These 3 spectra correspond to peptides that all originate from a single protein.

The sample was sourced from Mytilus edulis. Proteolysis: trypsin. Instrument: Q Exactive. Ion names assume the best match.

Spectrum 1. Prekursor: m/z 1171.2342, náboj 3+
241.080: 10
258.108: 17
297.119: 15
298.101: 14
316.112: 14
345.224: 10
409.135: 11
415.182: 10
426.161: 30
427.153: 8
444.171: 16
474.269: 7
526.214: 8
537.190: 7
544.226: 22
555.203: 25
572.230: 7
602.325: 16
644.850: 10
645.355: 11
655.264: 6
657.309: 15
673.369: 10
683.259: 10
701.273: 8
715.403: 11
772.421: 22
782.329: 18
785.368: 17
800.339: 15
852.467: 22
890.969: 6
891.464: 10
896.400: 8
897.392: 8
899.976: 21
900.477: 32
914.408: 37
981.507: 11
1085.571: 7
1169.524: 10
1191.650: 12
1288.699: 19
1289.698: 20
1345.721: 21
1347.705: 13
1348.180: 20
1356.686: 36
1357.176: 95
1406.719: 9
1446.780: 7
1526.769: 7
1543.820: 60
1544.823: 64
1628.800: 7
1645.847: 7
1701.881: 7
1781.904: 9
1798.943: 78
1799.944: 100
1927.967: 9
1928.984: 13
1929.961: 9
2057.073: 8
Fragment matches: [(241.08, "b2-NH3+"), (258.11, "b2+"), (297.12, "b3-H2O+"), (298.10, "b3-NH3+"), (316.11, "int(GEE)"), (345.22, "y3+"), (415.18, "int(PSTE)"), (426.16, "b4-H2O+"), (444.17, "b4+"), (474.27, "y4+"), (544.23, "int(PSTEE)"), (555.20, "b5-H2O+"), (602.33, "y5+"), (644.85, "y11++"), (645.36, "y11++ iso1"), (657.31, "int(PSTEEL)"), (673.37, "y12++"), (683.26, "b6-H2O+"), (701.27, "b6+"), (715.40, "y6+"), (772.42, "y14++"), (782.33, "b7-H2O+"), (800.34, "b7+"), (852.47, "y7+"), (890.97, "y17-H2O++"), (891.46, "y17-NH3++"), (897.39, "b8+"), (899.98, "y17++"), (900.48, "y17++ iso1"), (981.51, "y8+"), (1191.65, "y10+"), (1288.70, "y11+"), (1289.70, "y11+ iso1"), (1345.72, "y12+"), (1348.18, "y25-NH3++"), (1356.69, "y25++"), (1357.18, "y25++ iso1"), (1446.78, "y13+"), (1543.82, "y14+"), (1544.82, "y14+ iso1"), (1701.88, "y16+"), (1781.90, "y17-NH3+"), (1798.94, "y17+"), (1799.94, "y17+ iso1"), (1927.97, "y18+"), (1928.98, "y18+ iso1")]
Proposed sequence: EQGEEQVPSTEELQEPGTPTGPPLEHIQEIGR
Probability correct: 0.99
Lower-ranked matches: nothing close

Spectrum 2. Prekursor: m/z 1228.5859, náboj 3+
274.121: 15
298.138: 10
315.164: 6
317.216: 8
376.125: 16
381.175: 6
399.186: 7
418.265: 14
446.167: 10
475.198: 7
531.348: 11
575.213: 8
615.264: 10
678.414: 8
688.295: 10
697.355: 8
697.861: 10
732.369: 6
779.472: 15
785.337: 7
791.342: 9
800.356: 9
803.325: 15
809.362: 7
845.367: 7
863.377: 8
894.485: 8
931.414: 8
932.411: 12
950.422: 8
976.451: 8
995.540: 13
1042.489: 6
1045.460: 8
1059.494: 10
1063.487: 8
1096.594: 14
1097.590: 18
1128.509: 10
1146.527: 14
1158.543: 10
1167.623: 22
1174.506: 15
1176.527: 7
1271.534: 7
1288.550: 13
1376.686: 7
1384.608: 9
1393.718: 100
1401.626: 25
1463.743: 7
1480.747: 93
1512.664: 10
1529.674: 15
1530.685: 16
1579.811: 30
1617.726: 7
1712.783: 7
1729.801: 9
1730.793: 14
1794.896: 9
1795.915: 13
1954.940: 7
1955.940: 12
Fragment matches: [(274.12, "b2+"), (298.14, "int(PEA)"), (315.16, "int(SQV)"), (317.22, "y3+"), (376.13, "int(C[Carbamidomethyl]SQ)"), (399.19, "int(PEAT)"), (418.27, "y4+"), (446.17, "b4+"), (475.20, "int(C[Carbamidomethyl]SQV)"), (531.35, "y5+"), (575.21, "b5+"), (615.26, "int(PEATTD)"), (678.41, "y6+"), (688.30, "b6+"), (697.36, "y13++"), (697.86, "y13++ iso1"), (732.37, "y14-NH3++"), (779.47, "y7+"), (800.36, "b14-NH3++"), (803.33, "b7+"), (894.49, "y8+"), (931.41, "b8+"), (995.54, "y9+"), (1045.46, "b9+"), (1096.59, "y10+"), (1097.59, "y10+ iso1"), (1167.62, "y11+"), (1174.51, "b10+"), (1271.53, "b11-NH3+"), (1288.55, "b11+"), (1376.69, "y13-NH3+"), (1384.61, "b12-NH3+"), (1393.72, "y13+"), (1401.63, "b12+"), (1463.74, "y14-NH3+"), (1480.75, "y14+"), (1512.66, "b13-NH3+"), (1529.67, "b13+"), (1530.69, "b13+ iso1"), (1579.81, "y15+"), (1712.78, "b15-NH3+"), (1729.80, "b15+"), (1730.79, "b15+ iso1"), (1794.90, "y17+"), (1954.94, "y18+"), (1955.94, "y18+ iso1")]
Proposed sequence: C[Carbamidomethyl]IGDELDKNENIQSLC[Carbamidomethyl]SQVSPEATTDTFLTVAK
Probability correct: 0.99
Lower-ranked matches: nothing close

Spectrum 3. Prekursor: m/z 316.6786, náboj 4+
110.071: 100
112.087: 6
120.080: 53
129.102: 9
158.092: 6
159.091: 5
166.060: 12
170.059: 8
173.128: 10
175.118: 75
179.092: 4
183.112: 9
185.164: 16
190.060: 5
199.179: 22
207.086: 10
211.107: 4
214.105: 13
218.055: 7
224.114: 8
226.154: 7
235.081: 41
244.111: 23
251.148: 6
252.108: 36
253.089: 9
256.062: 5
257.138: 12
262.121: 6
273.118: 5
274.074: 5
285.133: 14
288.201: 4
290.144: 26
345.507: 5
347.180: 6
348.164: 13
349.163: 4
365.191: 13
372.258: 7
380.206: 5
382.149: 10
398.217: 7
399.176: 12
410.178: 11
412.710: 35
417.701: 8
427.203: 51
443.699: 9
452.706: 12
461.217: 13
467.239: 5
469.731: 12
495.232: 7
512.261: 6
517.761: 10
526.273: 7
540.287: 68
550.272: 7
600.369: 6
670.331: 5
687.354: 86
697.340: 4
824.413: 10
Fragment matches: [(110.07, "imm. H"), (112.09, "imm. R-NH3"), (120.08, "imm. F"), (158.09, "y1-NH3+"), (175.12, "y1+"), (185.16, "a2+"), (214.11, "y3++"), (224.11, "int(NH-CO)"), (251.15, "int(IH)"), (252.11, "int(NH)"), (257.14, "int(HF-CO)"), (273.12, "y2-NH3+"), (285.13, "int(HF)"), (290.14, "y2+"), (365.19, "int(LNH)"), (398.22, "int(HFI)"), (399.18, "int(NHF)"), (410.18, "y3-NH3+"), (412.71, "y6++"), (427.20, "y3+"), (461.22, "y7-NH3++"), (469.73, "y7++"), (512.26, "int(LNHF)"), (517.76, "y8-NH3++"), (526.27, "y8++"), (540.29, "y4+"), (670.33, "y5-NH3+"), (687.35, "y5+"), (824.41, "y6+")]
Proposed sequence: VLLNHFIHDR
Probability correct: 0.99
Lower-ranked matches: nothing close

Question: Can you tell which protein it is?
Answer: BAX (MEDL_7787, A0A8S3Q714).

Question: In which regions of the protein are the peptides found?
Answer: VLLNHFIHDR (35-44), EQGEEQVPSTEELQEPGTPTGPPLEHIQEIGR (48-79), CIGDELDKNENIQSLCSQVSPEATTDTFLTVAK (83-115).

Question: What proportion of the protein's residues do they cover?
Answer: That is 75 of 209 residues, so 36%.